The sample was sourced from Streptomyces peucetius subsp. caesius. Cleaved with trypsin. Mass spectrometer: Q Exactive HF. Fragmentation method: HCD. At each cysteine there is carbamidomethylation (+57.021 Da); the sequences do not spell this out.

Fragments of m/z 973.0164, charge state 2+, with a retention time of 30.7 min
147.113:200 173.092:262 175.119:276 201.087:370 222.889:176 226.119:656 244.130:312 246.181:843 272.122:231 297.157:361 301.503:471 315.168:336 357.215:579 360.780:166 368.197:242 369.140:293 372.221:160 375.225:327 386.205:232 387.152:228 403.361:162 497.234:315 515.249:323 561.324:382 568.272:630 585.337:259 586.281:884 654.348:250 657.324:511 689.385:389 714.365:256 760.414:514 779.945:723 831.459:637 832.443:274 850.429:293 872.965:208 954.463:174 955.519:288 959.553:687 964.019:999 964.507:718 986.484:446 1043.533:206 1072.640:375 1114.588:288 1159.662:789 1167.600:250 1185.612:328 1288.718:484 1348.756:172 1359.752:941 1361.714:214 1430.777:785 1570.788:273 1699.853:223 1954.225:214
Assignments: {"147.113": "y1", "246.181": "y2", "375.225": "y3", "561.324": "y5", "689.385": "y7", "760.414": "y8", "831.459": "y9", "959.553": "y10", "1072.640": "y11", "1159.662": "y12", "1288.718": "y13", "1359.752": "y14", "1430.777": "y15", "779.945": "y16++", "872.965": "y18++", "201.087": "b2", "272.122": "b3", "387.152": "b4", "515.249": "b5", "586.281": "b6", "657.324": "b7", "986.484": "b10", "1114.588": "b11", "1185.612": "b12", "1570.788": "b17", "1699.853": "b18", "850.429": "b18++", "357.215": "y3-H2O", "369.140": "b4-H2O", "497.234": "b5-H2O", "568.272": "b6-H2O", "1167.600": "b12-H2O", "173.092": "a2", "244.130": "a3", "964.019": "p-H2O++", "964.507": "p-NH3++", "315.168": "internal ADK", "386.205": "internal AADK"}
Putative peptide: EAADKAAESLKAAGASVEVK (0.99)
Modifications: none | Calculated monoisotopic mass: 1944.0164 Da | Share of listed intensity explained: 78% | Bond coverage: 16 of 19 | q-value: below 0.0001